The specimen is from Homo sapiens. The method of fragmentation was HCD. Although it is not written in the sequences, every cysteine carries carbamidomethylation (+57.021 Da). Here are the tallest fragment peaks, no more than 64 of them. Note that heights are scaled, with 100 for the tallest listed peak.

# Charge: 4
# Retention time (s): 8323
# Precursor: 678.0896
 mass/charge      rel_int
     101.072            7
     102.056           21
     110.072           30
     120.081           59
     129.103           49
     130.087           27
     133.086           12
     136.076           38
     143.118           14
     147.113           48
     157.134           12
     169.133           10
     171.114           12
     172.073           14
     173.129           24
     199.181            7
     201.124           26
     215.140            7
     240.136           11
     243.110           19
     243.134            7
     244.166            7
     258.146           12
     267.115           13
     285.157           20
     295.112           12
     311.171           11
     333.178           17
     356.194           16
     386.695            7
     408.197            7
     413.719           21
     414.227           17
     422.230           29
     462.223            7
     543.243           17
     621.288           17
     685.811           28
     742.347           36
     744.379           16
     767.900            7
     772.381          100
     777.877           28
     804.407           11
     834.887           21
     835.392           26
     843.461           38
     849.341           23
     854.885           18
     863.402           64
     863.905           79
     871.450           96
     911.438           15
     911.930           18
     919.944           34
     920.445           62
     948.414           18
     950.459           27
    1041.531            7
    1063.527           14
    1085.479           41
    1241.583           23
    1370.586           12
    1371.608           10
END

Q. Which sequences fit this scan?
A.
  LARMENGVLGNALEGVHVEEEEGEK	99%

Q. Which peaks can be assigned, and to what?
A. b_7 772.38, b_8 871.45, y_16++ isotope 863.91, y_16++ 863.40, y_17++ isotope 920.45, y_1-H2O 129.10, y_1 147.11, y_9 1085.48, y_13++ 742.35, y_17++ 919.94, imm H 110.07, y_14++ 777.88, y_12++ 685.81, y_1-NH3 130.09, y_15++ isotope 835.39, y_11 1241.58, y_7 849.34, y_15++ 834.89, imm E 102.06, int LGN 285.16, int GNA 243.11, y_16-NH3++ 854.89, y_8 948.41, y_11++ 621.29, y_3 333.18, y_9++ 543.24, int LGNA 356.19, y_17-NH3++ 911.44, int NG 172.07, int LG-CO 143.12, y_2-H2O 258.15, a_2 157.13, y_12 1370.59, int LG 171.11, b_16-NH3++ 804.41, y_4 462.22, b_7++ 386.70, int LE 243.13, int LE-CO 215.14

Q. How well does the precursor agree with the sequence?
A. The deviation from the calculated m/z of 678.0842 is +8.0 ppm.

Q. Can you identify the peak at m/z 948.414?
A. At m/z 948.414 the ion is y_8, which denotes the last 8 residues (VEEEEGEK), charge 1+.